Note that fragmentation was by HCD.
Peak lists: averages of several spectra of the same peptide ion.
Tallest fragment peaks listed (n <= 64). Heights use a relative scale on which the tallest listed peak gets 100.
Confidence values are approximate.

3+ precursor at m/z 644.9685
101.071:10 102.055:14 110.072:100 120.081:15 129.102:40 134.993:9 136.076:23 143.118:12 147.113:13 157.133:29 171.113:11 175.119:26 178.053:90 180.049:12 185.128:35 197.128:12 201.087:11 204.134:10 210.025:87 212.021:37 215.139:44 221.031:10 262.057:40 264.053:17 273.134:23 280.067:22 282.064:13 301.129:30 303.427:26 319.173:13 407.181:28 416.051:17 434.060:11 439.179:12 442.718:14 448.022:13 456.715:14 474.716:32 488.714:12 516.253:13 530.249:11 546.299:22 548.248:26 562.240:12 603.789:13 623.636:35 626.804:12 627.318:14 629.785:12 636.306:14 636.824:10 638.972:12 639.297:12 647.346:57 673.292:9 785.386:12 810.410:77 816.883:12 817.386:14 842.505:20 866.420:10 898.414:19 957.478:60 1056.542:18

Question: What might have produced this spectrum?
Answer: HYDEKGM(ox)VFYTNLGSR
Posterior probability: 0.99

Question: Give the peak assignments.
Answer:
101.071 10 ?
102.055 14 immonium E
110.072 100 immonium H
120.081 15 immonium F
129.102 40 ?
134.993 9 ?
136.076 23 immonium Y
143.118 12 ?
147.113 13 ?
157.133 29 ?
171.113 11 ?
175.119 26 y1+
178.053 90 ?
180.049 12 ?
185.128 35 ?
197.128 12 ?
201.087 11 ?
204.134 10 ?
210.025 87 ?
212.021 37 ?
215.139 44 ?
221.031 10 ?
262.057 40 ?
264.053 17 ?
273.134 23 a2+
280.067 22 ?
282.064 13 ?
301.129 30 b2+
303.427 26 ?
319.173 13 y3+
407.181 28 ?
416.051 17 ?
434.060 11 ?
439.179 12 b7++
442.718 14 ?
448.022 13 ?
456.715 14 ?
474.716 32 ?
488.714 12 b8++
516.253 13 ?
530.249 11 ?
546.299 22 y5+
548.248 26 ?
562.240 12 b9++
603.789 13 ?
623.636 35 precursor-CH4SO+++
626.804 12 ?
627.318 14 ?
629.785 12 ?
636.306 14 ?
636.824 10 ?
638.972 12 precursor-H2O+++
639.297 12 precursor-NH3+++
647.346 57 y6+
673.292 9 b5+
785.386 12 ?
810.410 77 y7+
816.883 12 y14++
817.386 14 y14++ M+1
842.505 20 ?
866.420 10 y15-CH4SO++
898.414 19 y15++
957.478 60 y8+
1056.542 18 y9+

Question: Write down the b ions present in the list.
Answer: b2, b5, b7, b8 and b9.

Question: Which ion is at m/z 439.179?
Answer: The annotation at m/z 439.179 is b7++, which stands for the first 7 residues (HYDEKGM), charge 2+.

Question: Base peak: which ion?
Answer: Peak at m/z 110.072, assigned immonium H: the immonium ion of histidine.

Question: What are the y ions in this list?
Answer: y1, y3, y5, y6, y7, y8, y9, y14 and y15.